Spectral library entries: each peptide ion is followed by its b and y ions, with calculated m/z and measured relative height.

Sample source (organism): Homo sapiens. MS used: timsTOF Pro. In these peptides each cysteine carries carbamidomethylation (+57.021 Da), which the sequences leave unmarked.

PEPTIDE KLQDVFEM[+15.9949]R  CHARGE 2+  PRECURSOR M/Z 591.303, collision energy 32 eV
242.186 7 b2
322.154 45 y2
370.245 65 b3
451.197 78 y3
485.272 63 b4
584.340 35 b5
598.265 69 y4
697.334 33 y5
731.409 17 b6
812.361 43 y6
860.451 26 b7
940.419 100 y7
1007.487 19 b8
1053.503 45 y8

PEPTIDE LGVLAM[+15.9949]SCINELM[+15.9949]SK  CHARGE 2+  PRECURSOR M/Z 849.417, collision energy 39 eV
234.145 50 y2
270.181 74 b3
381.180 56 y3
601.338 42 b6
623.307 10 y5
737.350 46 y6
848.400 9 b8
850.434 100 y7
961.485 92 b9
1097.497 10 y9
1244.532 22 y10
1315.569 19 y11

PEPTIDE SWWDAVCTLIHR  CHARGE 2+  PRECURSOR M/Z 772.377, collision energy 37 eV
274.119 24 b2
312.178 36 y2
425.262 32 y3
460.198 21 b3
538.346 17 y4
575.225 25 b4
639.394 30 y5
646.262 11 b5
745.330 23 b6
799.424 100 y6
898.493 75 y7
905.361 21 b7
969.530 26 y8
1084.557 23 y9
1270.636 14 y10

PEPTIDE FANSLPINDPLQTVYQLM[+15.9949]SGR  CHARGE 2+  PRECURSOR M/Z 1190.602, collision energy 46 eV
319.172 31 y3
333.156 31 b3
420.188 41 b4
466.208 27 y4
533.272 100 b5
579.292 45 y5
707.350 29 y6
743.409 48 b7
857.452 13 b8
870.414 29 y7
969.482 30 y8
972.479 24 b9
1069.531 13 b10
1070.530 24 y9
1182.615 23 b11
1198.589 22 y10
1310.674 16 b12
1311.673 24 y11
1411.722 6 b13

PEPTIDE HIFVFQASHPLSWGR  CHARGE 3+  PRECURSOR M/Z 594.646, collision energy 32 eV
251.150 22 b2
398.219 22 b3
418.220 21 y3
422.229 20 b7++
426.727 9 y7++
470.243 32 y8++
497.287 14 b4
505.252 26 y4
505.762 15 y9++
534.275 24 b9++
569.791 36 y10++
582.801 11 b10++
618.336 30 y5
639.343 7 b11++
643.325 21 y11++
644.355 7 b5
692.860 14 y12++
715.389 100 y6
766.394 31 y13++
772.414 4 b6
822.936 20 y14++
843.451 4 b7
852.448 16 y7
930.483 28 b8
939.480 8 y8
1010.517 45 y9
1138.575 18 y10
1285.644 4 y11
1384.712 14 y12